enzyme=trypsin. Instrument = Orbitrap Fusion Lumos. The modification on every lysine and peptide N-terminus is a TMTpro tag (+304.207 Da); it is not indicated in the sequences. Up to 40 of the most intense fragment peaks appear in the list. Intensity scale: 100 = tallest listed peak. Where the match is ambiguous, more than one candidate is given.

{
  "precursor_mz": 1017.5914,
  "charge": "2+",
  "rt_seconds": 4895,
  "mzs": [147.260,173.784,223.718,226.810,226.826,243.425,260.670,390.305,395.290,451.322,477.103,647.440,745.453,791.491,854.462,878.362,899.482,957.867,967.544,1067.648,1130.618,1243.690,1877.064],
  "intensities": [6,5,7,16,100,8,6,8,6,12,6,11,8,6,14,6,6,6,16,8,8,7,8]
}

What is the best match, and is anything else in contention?
#1 LESGYLYLGSPVK	99%

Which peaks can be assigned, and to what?
a1 = 390.31 | y1 = 451.32 | y3 = 647.44 | y5 = 791.49 | b5 = 854.46 | b6 = 967.54 | y7 = 1067.65 | b7 = 1130.62 | b8 = 1243.69

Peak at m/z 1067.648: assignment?
The peak at m/z 1067.648 is the ion y7, which here means the last 7 residues (YLGSPVK), charge 1+.

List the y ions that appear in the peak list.
y1, y3, y5 and y7.